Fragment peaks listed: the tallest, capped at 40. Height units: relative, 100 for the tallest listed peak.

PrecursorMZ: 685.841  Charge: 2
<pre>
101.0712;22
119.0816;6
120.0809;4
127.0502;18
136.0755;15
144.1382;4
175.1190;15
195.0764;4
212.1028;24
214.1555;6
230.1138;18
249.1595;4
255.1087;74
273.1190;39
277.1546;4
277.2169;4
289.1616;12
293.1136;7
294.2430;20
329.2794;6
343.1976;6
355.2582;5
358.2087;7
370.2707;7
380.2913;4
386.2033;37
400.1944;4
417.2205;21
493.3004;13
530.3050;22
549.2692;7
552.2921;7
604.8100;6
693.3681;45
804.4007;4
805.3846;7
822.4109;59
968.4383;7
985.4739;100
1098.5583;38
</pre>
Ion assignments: {"175.1190": "y1", "289.1616": "y2", "417.2205": "y3", "530.3050": "y4", "693.3681": "y5", "822.4109": "y6", "985.4739": "y7", "1098.5583": "y8", "273.1190": "b2", "386.2033": "b3", "549.2692": "b4", "400.1944": "y3-NH3", "804.4007": "y6-H2O", "805.3846": "y6-NH3", "604.8100": "y9-H2O++", "255.1087": "b2-H2O", "358.2087": "a3", "249.1595": "LY-CO internal", "277.1546": "LY internal", "293.1136": "YE internal", "101.0712": "imm. Q", "136.0755": "imm. Y"}
Leading candidate: [+43.0058]-TQLYEYLQNR - high, 99%
Elemental formula: C60H91N17O20 | Organism: Homo sapiens | Order not shown by the fragments: T1-Q2

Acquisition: The material is from Homo sapiens. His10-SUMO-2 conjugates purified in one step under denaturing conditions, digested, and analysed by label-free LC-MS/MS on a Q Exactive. Sample conditions: strain: U2OS; treatment: untreated; time: 0 h; extract: His10-SUMO-2 conjugate purification (denaturing). The peptides result from digestion with trypsin. Peptides were fragmented with HCD.